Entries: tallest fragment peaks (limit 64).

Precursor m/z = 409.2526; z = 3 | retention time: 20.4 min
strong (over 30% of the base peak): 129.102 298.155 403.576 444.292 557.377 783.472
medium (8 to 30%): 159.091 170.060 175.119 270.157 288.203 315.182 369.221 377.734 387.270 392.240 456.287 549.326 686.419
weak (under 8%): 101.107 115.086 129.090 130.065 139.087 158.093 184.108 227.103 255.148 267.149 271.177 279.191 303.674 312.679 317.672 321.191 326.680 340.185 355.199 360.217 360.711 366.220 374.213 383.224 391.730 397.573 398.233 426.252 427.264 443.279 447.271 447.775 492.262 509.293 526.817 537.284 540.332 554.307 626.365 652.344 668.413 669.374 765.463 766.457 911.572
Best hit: KWKPELGVIR
Match probability: 0.99
PTMs: none | Monoisotopic mass: 1224.7343 Da | Precursor mass error: +1.4 ppm | Explained intensity: 75% | Cleavages seen: 9 of 9 | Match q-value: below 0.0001 | Taxon: Akkermansia muciniphila | Neutral mass: 1224.736 Da | Residues the ladder does not order: none
Peaks accounted for:
444.292	y4
783.472	y7
403.576	parent-NH3+++
298.155	b2-NH3
557.377	y5
392.240	y7++
159.091	imm(W)
456.287	y8++
288.203	y2
315.182	b2
175.119	y1
387.270	y3
549.326	y9++
686.419	y6
227.103	PE internal
271.177	y2-NH3
652.344	b5-NH3
669.374	b5
279.191	y5++
340.185	PEL internal
668.413	y6-H2O
447.775	y8-NH3++
443.279	b3
765.463	y7-H2O
427.264	y4-NH3
391.730	b6++
540.332	b4
426.252	b3-NH3
158.093	b2++
911.572	y8
101.107	a1
355.199	KPE internal

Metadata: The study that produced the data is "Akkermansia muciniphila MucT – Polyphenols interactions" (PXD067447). Taxon: Akkermansia muciniphila ATCC BAA-835. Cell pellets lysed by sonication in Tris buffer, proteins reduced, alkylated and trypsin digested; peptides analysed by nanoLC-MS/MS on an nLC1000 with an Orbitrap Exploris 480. The sample: strain: MucT (ATCC BAA-835); material: cells; medium: basal medium; treatment: vehicle control; time: 21 h. Digestion was done with trypsin. Instrument: Orbitrap Exploris 480; fragmentation: HCD.